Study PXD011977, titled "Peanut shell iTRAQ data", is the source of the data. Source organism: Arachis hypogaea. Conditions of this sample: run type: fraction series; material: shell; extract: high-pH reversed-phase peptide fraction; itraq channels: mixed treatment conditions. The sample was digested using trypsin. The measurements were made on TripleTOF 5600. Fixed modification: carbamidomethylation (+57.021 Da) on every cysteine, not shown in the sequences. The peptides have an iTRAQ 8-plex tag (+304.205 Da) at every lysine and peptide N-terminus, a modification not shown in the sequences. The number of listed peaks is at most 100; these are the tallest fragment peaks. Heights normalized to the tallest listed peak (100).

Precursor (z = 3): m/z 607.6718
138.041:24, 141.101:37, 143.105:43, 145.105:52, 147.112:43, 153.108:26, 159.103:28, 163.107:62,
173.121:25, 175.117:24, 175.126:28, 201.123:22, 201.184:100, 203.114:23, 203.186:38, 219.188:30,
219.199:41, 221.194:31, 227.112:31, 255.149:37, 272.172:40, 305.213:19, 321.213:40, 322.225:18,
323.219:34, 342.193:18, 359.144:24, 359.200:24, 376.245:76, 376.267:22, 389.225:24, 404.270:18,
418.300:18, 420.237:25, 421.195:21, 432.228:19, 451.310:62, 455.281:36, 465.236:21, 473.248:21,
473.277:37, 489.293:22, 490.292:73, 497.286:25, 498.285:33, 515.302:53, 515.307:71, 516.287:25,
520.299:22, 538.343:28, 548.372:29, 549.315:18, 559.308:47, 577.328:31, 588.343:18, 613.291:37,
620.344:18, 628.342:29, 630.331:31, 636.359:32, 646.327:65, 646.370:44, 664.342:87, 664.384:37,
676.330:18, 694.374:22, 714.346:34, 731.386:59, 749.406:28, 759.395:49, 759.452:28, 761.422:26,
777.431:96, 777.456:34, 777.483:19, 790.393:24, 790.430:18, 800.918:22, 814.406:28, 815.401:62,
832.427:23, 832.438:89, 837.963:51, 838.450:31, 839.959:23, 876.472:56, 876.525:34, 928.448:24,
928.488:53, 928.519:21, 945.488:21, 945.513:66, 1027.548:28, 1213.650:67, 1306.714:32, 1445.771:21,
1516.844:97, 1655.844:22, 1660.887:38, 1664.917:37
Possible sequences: {"ANSSLVLTTDSRPR": "99%"}
Molecular formula: C69[13C]7H133N24[15N]O26
Calculated monoisotopic mass: 1820.0059 Da
Precursor error: -6.8 ppm
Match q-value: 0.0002
Precursor neutral mass: 1819.994 Da
Residues the ladder does not order: S4-L5, S11-R12
Annotated peaks: 777.431 (b5); 376.245 (b1); 490.292 (b2); 515.307 (y4); 945.513 (y8); 815.401 (y7-NH3); 731.386 (y6); 928.488 (y8-NH3); 559.308 (b3-H2O); 272.172 (y2); 255.149 (y2-NH3); 714.346 (y6-NH3); 876.525 (b6); 498.285 (y4-NH3); 1306.714 (b10); 630.331 (y5); 577.328 (b3); 1027.548 (y9-NH3); 814.406 (y7-H2O); 497.286 (y4-H2O); 175.117 (y1); 832.427 (y7); 1445.771 (y13); 305.213 (cleaved tag)